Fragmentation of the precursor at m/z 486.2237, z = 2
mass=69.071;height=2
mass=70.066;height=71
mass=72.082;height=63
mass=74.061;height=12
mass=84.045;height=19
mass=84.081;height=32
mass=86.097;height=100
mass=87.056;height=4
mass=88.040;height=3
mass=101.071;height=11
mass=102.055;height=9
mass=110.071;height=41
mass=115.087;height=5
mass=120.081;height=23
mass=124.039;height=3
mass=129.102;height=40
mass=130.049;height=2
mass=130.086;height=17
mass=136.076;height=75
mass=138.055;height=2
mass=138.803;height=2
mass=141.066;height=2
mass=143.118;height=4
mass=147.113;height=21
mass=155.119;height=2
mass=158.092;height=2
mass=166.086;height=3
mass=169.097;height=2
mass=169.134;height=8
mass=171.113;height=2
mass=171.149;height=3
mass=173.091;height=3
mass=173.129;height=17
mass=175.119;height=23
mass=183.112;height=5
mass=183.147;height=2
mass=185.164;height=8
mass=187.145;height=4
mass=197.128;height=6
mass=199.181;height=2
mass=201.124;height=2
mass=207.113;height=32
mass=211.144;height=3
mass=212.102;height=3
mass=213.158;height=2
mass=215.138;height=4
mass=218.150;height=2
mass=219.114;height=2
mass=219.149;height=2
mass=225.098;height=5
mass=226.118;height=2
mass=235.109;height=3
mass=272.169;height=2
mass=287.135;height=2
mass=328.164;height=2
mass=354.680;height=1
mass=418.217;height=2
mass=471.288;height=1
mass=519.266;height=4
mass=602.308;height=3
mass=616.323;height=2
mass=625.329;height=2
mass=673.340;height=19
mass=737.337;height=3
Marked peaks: 175.119 (y1) | 418.217 (y3) | 519.266 (y4) | 737.337 (y6) | 235.109 (b2) | 158.092 (y1-NH3) | 673.340 (y6-CH4SO) | 207.113 (a2) | 74.061 (imm T) | 120.081 (imm F)
Best match: SFAM[+15.9949]TGWR [fairly confident]
Mods: oxidation on M4; Error: -0.2 ppm; Cleavages seen: 4 of 7; Stretches of unproven order: S1-F2, A3-M4, G6-W7

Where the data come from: Origin (species): Candidatus Electronema. Recorded for this sample: material: freshwater sediment enrichment lysate. Protease used: trypsin. Measurements were performed with Q Exactive as the instrument. Fragment peaks have been charge-reduced to 1+ wherever their charge could be determined.